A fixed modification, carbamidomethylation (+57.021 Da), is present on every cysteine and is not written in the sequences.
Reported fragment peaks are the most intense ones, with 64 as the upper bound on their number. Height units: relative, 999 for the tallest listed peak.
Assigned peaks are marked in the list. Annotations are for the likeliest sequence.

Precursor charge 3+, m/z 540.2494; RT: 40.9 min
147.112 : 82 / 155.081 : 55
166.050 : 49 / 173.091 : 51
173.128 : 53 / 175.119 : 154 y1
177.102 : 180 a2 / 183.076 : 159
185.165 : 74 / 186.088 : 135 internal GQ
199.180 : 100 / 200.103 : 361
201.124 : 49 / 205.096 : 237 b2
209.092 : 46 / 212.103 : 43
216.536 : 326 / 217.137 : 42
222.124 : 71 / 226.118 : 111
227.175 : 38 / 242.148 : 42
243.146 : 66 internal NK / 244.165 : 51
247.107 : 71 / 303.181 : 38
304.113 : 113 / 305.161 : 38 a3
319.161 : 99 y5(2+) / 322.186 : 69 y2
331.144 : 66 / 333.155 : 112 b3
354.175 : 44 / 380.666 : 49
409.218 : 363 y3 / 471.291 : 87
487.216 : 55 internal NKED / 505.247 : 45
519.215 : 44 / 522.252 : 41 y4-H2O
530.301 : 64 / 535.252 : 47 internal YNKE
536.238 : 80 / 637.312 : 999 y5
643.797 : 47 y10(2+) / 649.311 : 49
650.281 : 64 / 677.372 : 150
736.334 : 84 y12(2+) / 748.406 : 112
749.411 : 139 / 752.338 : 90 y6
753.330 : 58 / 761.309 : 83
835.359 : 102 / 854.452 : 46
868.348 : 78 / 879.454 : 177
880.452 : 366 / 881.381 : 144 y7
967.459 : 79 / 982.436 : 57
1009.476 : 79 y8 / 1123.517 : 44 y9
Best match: FGQYNKEDPMSFR
Estimated confidence: almost certain
Other candidates: none in contention
Formula: C72H103N19O22S
Monoisotopic mass: 1617.7246 Da
Error: +1.1 ppm
Backbone bonds with an ion: 11 of 12
Order not shown by the fragments: P9-M10
Likely co-fragmented peptide: AQMAFLNQR (2+, m/z 539.78): 200.103 = b2, 331.144 = b3, 530.301 = y4, 677.372 = y5, 748.406 = y6, 879.454 = y7

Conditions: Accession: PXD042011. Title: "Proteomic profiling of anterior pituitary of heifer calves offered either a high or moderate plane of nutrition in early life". organism=Bos taurus. Protease for the digest: trypsin. Which instrument and fragmentation? Q Exactive HF and HCD.